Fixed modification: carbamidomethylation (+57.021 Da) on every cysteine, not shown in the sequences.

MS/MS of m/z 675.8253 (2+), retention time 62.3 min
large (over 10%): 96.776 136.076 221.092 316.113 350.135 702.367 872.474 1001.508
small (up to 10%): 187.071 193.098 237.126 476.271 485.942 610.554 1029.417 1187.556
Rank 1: YGEEGLPEDTIK
Reliability: 99%
Also possible: none
Monoisotopic mass: 1349.6351 Da
Protein's organism: Bacillus subtilis
Order taken from the database: Y1-G2, G5-L6, P7-E8, D9-K12
Marked peaks:
y6: 702.367
immonium Y: 136.076
y8: 872.474
b2: 221.092
b3: 350.135
y9: 1001.508
int(GEE): 316.113
a2: 193.098
y4: 476.271
int(GE): 187.071

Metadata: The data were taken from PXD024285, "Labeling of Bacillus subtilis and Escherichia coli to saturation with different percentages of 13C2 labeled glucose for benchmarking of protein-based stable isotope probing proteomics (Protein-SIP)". Species in the dataset: Escherichia coli and Bacillus subtilis subsp. subtilis 6051-HGW. Sample conditions: strain: ATCC 6051; material: cells; medium: Bacillus minimal medium with glucose; treatment: glucose-2-13C labeling; dose: 0% 13C2 glucose (natural abundance). The digest was prepared with trypsin. Setup: Q Exactive Plus, HCD.